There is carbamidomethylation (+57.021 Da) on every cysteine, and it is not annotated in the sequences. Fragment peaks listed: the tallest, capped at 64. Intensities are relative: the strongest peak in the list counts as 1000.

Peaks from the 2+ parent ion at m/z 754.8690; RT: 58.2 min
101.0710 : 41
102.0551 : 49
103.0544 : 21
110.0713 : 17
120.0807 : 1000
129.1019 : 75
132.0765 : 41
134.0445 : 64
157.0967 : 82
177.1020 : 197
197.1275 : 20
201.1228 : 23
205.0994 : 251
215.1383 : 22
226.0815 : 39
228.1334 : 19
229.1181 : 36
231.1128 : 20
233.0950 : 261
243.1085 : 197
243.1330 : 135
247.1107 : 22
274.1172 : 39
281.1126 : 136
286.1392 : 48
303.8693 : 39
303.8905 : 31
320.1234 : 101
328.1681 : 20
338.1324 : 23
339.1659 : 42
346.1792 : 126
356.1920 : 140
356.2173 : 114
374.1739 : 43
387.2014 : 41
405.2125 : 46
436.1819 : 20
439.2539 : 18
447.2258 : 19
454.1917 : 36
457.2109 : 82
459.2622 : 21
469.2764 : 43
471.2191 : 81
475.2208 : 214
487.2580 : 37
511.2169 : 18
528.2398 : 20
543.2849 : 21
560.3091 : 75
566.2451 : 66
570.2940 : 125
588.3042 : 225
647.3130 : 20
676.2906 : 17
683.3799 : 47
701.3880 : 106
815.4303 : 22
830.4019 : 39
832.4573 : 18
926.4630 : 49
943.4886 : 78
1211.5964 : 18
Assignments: 120.0807 [immonium F], 233.0950 [b2], 205.0994 [a2], 588.3042 [b5], 475.2208 [b4], 243.1085 [internal-NQ], 356.1920 [internal-INQ], 281.1126 [y2], 243.1330 [internal-LE], 346.1792 [b3], 570.2940 [b5-H2O], 356.2173 [internal-LEL], 701.3880 [b6], 320.1234 [y3-H2O], 457.2109 [b4-H2O], 471.2191 [internal-NQLD], 943.4886 [b8], 560.3091 [a5], 566.2451 [y5], 134.0445 [y1], 926.4630 [b8-NH3], 102.0551 [immonium E], 286.1392 [internal-LDG], 683.3799 [b6-H2O], 374.1739 [internal-MLE], 469.2764 [internal-LINQ], 101.0710 [immonium Q], 487.2580 [internal-MLEL], 229.1181 [internal-LD], 338.1324 [y3], 201.1228 [internal-LD-CO], 815.4303 [b7], 215.1383 [internal-LE-CO], 328.1681 [b3-H2O], 447.2258 [a4], 228.1334 [internal-IN], 1211.5964 [b11-NH3], 676.2906 [y6-H2O]
ID: TMLELINQLDGFD
Est. probability: 0.98
Alternatives: none
PTMs: none
Calculated mass: 1507.7228 Da
Precursor error: +0.4 ppm
Order not fixed by the main ion series: T1-M2, L9-D10

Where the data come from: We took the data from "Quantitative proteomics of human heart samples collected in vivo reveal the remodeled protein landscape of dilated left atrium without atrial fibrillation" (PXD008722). The biological material was derived from Homo sapiens. Recorded for this sample: material: right atrium biopsy; clinical group: mitral valve regurgitation; fraction: 8. The proteins had been digested by trypsin. Instrument: Q Exactive; fragmentation: HCD.